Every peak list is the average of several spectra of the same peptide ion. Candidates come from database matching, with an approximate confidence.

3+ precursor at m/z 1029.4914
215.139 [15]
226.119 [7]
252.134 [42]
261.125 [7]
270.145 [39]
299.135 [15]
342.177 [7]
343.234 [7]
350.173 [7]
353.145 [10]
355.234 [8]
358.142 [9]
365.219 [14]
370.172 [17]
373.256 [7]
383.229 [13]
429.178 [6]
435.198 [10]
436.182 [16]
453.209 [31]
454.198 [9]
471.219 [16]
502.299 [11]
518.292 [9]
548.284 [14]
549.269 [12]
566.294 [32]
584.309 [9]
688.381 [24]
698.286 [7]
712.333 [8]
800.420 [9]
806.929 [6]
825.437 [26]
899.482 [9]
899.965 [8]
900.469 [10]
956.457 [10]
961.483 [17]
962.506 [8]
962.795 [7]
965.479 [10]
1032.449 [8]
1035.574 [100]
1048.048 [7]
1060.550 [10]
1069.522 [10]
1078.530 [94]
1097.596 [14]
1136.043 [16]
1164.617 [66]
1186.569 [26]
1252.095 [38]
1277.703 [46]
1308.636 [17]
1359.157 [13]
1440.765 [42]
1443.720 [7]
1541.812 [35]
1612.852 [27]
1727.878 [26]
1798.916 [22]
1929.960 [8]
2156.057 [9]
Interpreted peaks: y3 +VVR at 373.256, y4 +E at 502.299, y5 +W at 688.381, y6 +H at 825.437, y8 +PI at 1035.574, y8²⁺ at 518.292, y9 +E at 1164.617, y10 +I at 1277.703, y11 +Y at 1440.765, y12 +T at 1541.812, y13 +A at 1612.852, y13²⁺ at 806.929, y14 +D at 1727.878, y15 +A at 1798.916, y15²⁺ at 899.965, y16 +M at 1929.960, y16²⁺ at 965.479, y18 +PE at 2156.057, y18²⁺ at 1078.530, y19²⁺ +D at 1136.043, y20²⁺ +T at 1186.569, y21²⁺ +M at 1252.095, y22²⁺ +I at 1308.636, y23²⁺ +T at 1359.157, b3 +SNP at 299.135, b4 +A at 370.172, b5 +T at 471.219, b6 +I at 584.309, y18-H2O²⁺ at 1069.522, b4-NH3 at 353.145, b5-H2O at 453.209, b5-NH3 at 454.198, b6-H2O at 566.294, a4 at 342.177, internal TI at 215.139, internal PAT-H2O at 252.134, internal PAT at 270.145, internal PEM at 358.142, internal PATI at 383.229, internal PEMA at 429.178, y15²⁺+i at 900.469
ID: SNPATIMTDPEMADATYIEPIHWEVVR (confidence 99%)
Chemical formula: C136H208N34O44S2
Backbone bonds with an ion: 20 of 26
Order not fixed by the main ion series: S1-P3, P10-E11, P20-I21, V25-R27

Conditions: Taxon: Escherichia coli. Fragmentation mode: HCD.